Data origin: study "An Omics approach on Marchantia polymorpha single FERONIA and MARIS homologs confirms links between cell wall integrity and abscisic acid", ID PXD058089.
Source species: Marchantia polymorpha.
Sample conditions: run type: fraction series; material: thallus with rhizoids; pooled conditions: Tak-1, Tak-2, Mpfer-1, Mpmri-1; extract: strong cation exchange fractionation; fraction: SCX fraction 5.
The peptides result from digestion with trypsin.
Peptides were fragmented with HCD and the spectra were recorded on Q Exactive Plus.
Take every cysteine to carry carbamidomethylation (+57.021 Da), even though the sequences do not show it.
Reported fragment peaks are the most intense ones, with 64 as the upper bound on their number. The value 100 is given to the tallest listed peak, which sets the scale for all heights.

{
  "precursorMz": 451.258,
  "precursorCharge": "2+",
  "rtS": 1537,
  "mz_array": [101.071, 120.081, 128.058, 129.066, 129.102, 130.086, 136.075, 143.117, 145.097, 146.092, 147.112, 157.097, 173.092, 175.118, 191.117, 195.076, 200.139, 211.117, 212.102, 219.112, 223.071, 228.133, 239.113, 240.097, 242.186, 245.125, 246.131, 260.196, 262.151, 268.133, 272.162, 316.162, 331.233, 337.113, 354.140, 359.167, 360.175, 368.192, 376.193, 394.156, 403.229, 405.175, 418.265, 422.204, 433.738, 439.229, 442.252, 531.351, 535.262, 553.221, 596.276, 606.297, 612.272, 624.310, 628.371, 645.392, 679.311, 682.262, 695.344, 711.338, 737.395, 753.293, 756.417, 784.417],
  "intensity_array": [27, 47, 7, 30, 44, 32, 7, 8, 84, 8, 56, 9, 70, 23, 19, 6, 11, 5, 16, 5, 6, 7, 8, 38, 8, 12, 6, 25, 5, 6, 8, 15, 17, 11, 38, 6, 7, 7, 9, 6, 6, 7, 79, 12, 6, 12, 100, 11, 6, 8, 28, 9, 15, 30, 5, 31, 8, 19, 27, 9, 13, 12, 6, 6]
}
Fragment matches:
a1 101.071
y1-18 129.102
y1-17 130.086
y1 147.112
internal-NI-28 200.139
internal-NI 228.133
b2-18 239.113
b2-17 240.097
y2-18 242.186
y2 260.196
internal-ISA 272.162
y3 331.233
b3-17 354.140
y4 418.265
precursor-18^2+ 442.252
y5 531.351
b6-18 624.310
y6-17 628.371
y6 645.392
b7-18 737.395
y7-17 756.417
Leading candidate: QQNISALK
Est. probability: 0.99
Runners-up: nothing close
Modifications: none; Molecular formula: C38H68N12O13; Bonds covered: 6 of 7; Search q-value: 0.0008; Neutral mass: 900.501 Da